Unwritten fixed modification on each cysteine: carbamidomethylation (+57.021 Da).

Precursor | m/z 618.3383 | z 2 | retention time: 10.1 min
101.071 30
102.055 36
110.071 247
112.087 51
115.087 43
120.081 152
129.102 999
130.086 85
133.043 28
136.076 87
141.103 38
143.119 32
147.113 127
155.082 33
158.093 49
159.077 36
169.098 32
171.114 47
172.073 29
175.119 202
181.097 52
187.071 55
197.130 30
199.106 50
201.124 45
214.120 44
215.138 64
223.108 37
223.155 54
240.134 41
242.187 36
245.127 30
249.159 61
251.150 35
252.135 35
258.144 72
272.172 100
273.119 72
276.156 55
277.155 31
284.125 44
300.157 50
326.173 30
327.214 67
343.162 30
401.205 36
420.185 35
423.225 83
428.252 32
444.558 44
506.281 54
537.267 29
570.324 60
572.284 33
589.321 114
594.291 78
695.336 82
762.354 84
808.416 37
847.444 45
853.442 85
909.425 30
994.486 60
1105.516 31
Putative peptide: LKGELTGNFEK [very strong, 99%]
PTMs: none; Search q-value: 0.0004; Measured neutral mass: 1234.662 Da
Annotated peaks:
- 102.055: immonium E
- 120.081: immonium F
- 129.102: y1-H2O
- 130.086: y1-NH3
- 147.113: y1
- 242.187: b2
- 258.144: y2-H2O
- 276.156: y2
- 423.225: y3
- 428.252: b4
- 537.267: y4
- 594.291: y5
- 695.336: y6
- 808.416: y7
- 994.486: y9

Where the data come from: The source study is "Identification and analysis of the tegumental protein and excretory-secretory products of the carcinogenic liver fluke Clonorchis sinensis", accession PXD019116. Organisms in this study: Rattus norvegicus and Clonorchis sinensis. Experimental condition: time: adult stage. Protease for the digest: trypsin. Spectra were acquired on LTQ Orbitrap Elite.